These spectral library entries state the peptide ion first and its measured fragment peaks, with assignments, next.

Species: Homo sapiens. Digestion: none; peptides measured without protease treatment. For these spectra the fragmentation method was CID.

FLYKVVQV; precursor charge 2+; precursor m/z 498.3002
151.132 ; intensité 7
166.086 ; intensité 5
178.248 ; intensité 7
187.145 ; intensité 5
201.088 ; intensité 4
228.134 ; intensité 9 = y2-H2O
229.118 ; intensité 7 = y2-NH3
233.165 ; intensité 43 = a2
246.145 ; intensité 8 = y2
261.160 ; intensité 31 = b2
306.127 ; intensité 5
331.185 ; intensité 6
333.123 ; intensité 7
334.122 ; intensité 6
335.138 ; intensité 6
373.209 ; intensité 6
377.193 ; intensité 8
377.444 ; intensité 7
385.729 ; intensité 11
391.186 ; intensité 7
396.717 ; intensité 4
406.753 ; intensité 6
412.743 ; intensité 23
424.223 ; intensité 6 = b3
431.247 ; intensité 10 = b7-NH3++
432.236 ; intensité 21
439.761 ; intensité 55 = b7++
441.474 ; intensité 6
455.619 ; intensité 5
467.721 ; intensité 5
475.223 ; intensité 21
483.247 ; intensité 5
513.278 ; intensité 5
567.319 ; intensité 5
567.653 ; intensité 5
572.378 ; intensité 7 = y5
587.960 ; intensité 10
588.296 ; intensité 15
588.628 ; intensité 9
592.265 ; intensité 29
592.599 ; intensité 24
592.933 ; intensité 16
618.362 ; intensité 14
624.421 ; intensité 7
633.335 ; intensité 5
651.390 ; intensité 6 = b5
660.342 ; intensité 14
663.384 ; intensité 5
668.330 ; intensité 4
699.416 ; intensité 5
718.415 ; intensité 11 = y6-NH3
735.441 ; intensité 100 = y6
736.277 ; intensité 8
750.460 ; intensité 29 = b6
751.378 ; intensité 8
758.456 ; intensité 5
762.422 ; intensité 8
776.402 ; intensité 6
792.427 ; intensité 10
812.501 ; intensité 7
848.378 ; intensité 4
863.464 ; intensité 14
878.516 ; intensité 38 = b7
905.441 ; intensité 5
P(correct): 0.99

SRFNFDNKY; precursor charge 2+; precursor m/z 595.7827
178.248 ; intensité 4
209.093 ; intensité 3
226.119 ; intensité 9
227.113 ; intensité 4 = b2-NH3
243.145 ; intensité 6 = int NK
244.140 ; intensité 5 = b2
279.134 ; intensité 6
310.176 ; intensité 3 = y2
323.135 ; intensité 12
355.071 ; intensité 3
356.070 ; intensité 3
357.067 ; intensité 4
407.193 ; intensité 6 = y3-NH3
424.219 ; intensité 22 = y3
470.204 ; intensité 8
477.220 ; intensité 11
479.216 ; intensité 6
485.739 ; intensité 2
486.240 ; intensité 2
487.234 ; intensité 3
487.729 ; intensité 11
488.223 ; intensité 10 = b4-NH3
494.251 ; intensité 3
496.242 ; intensité 11 = b8-H2O++
496.735 ; intensité 13 = b8-NH3++
497.200 ; intensité 2
505.251 ; intensité 16 = b4
505.738 ; intensité 5
514.253 ; intensité 11
536.794 ; intensité 4
546.288 ; intensité 2
550.796 ; intensité 3
551.293 ; intensité 4
556.253 ; intensité 3
559.799 ; intensité 9
564.258 ; intensité 7
569.257 ; intensité 3
577.770 ; intensité 6
578.266 ; intensité 17
624.324 ; intensité 4 = a5
652.321 ; intensité 21 = b5
681.528 ; intensité 3
686.320 ; intensité 2 = y5
689.371 ; intensité 2
690.585 ; intensité 3
690.790 ; intensité 3
690.988 ; intensité 6
691.184 ; intensité 3
707.012 ; intensité 3
714.288 ; intensité 2
731.312 ; intensité 3
749.331 ; intensité 3 = b6-H2O
750.323 ; intensité 3 = b6-NH3
754.394 ; intensité 26
767.348 ; intensité 100 = b6
784.372 ; intensité 4
852.384 ; intensité 3
864.363 ; intensité 9 = b7-NH3
881.391 ; intensité 33 = b7
953.433 ; intensité 8
970.465 ; intensité 7
977.551 ; intensité 2
992.458 ; intensité 5 = b8-NH3
1009.487 ; intensité 13 = b8
P(correct): 0.99

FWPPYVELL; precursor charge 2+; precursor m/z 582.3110
178.243 ; intensité 4
184.064 ; intensité 1
184.073 ; intensité 52
184.083 ; intensité 1
205.097 ; intensité 1
243.134 ; intensité 1 = int EL
245.186 ; intensité 7 = y2
306.161 ; intensité 2 = a2
326.172 ; intensité 1
326.673 ; intensité 1
334.155 ; intensité 7 = b2
356.218 ; intensité 7 = y3-H2O
374.228 ; intensité 23 = y3
391.198 ; intensité 2
395.699 ; intensité 1
398.306 ; intensité 2
412.210 ; intensité 1
415.234 ; intensité 9
415.304 ; intensité 1
431.208 ; intensité 2 = b3
441.248 ; intensité 2
446.327 ; intensité 2
460.221 ; intensité 10
473.297 ; intensité 9 = y4
502.767 ; intensité 3
516.257 ; intensité 4
516.763 ; intensité 100
523.285 ; intensité 1
546.282 ; intensité 4
562.306 ; intensité 2
562.630 ; intensité 1
564.257 ; intensité 14
564.301 ; intensité 1
565.352 ; intensité 5
586.289 ; intensité 1 = int PPYVE
590.283 ; intensité 1
598.654 ; intensité 2
600.315 ; intensité 1
613.389 ; intensité 7
619.311 ; intensité 4
626.586 ; intensité 1
661.303 ; intensité 2
666.303 ; intensité 1
691.324 ; intensité 12 = b5
699.373 ; intensité 1 = int PPYVEL
733.414 ; intensité 2 = y6
750.349 ; intensité 9
790.393 ; intensité 57 = b6
812.459 ; intensité 4 = y7-H2O
830.465 ; intensité 8 = y7
898.497 ; intensité 2
918.423 ; intensité 1
919.435 ; intensité 59 = b7
960.482 ; intensité 3
1031.513 ; intensité 3
1032.521 ; intensité 20 = b8
1045.567 ; intensité 3
P(correct): 0.99